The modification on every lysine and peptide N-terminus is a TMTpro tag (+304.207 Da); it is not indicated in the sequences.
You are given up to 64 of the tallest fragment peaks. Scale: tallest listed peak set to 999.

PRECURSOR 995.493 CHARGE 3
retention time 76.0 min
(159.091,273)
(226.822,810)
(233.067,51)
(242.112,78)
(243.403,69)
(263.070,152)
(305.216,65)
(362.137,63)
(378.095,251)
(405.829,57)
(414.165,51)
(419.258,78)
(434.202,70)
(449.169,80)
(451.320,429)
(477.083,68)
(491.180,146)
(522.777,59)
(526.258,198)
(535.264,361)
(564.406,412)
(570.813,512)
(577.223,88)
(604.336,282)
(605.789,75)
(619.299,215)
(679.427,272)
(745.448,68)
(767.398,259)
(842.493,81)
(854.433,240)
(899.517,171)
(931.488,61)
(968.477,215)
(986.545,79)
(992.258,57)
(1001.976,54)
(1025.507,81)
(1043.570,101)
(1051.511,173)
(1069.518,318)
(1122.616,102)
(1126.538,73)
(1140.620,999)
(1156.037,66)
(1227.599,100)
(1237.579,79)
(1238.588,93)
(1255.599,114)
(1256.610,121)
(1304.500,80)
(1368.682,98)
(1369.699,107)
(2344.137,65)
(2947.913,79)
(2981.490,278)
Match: NANYSNTWIDM[Oxidation]DVPGSGYDLK
Confidence in the match: 0.99
Competing matches: none close
Modifications: oxidation on M11; Theoretical neutral mass: 2983.4519 Da; Intensity explained: 67%; Cleavages seen: 16 of 20; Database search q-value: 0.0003; Protein match: Similar to cell wall-associated protein wapA (Bd0109, Q6MRH5); Residues: 24-44; Organism: Bdellovibrio bacteriovorus; Stretches of unproven order: A2-N3, D10-V13
Matched peaks:
159.091	immonium W
242.112	int PGS
263.070	int DM[Oxidation]
305.216	cleaved tag
362.137	int M[Oxidation]DV
378.095	int DM[Oxidation]D
419.258	b1
451.320	y1
491.180	int IDM[Oxidation]D
564.406	y2
570.813	y8 2+
577.223	int PGSGYD
604.336	b3
679.427	y3
767.398	b4
842.493	y4
854.433	b5
899.517	y5
968.477	b6
986.545	y6
1043.570	y7
1051.511	b7-H2O
1069.518	b7
1122.616	y8-H2O
1140.620	y8
1227.599	a8
1237.579	b8-H2O
1238.588	b8-NH3
1255.599	b8
1256.610	b8 iso1
1368.682	b9

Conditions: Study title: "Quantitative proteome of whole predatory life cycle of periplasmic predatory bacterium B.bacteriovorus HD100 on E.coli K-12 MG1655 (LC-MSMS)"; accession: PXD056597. Species: Bdellovibrio bacteriovorus HD100. The sample: strain: HD100 and K-12 MG1655; material: cell pellet; genotype: wild type; medium: Ca/HEPES buffer. enzyme=trypsin. The measurements were made on Orbitrap Fusion Lumos.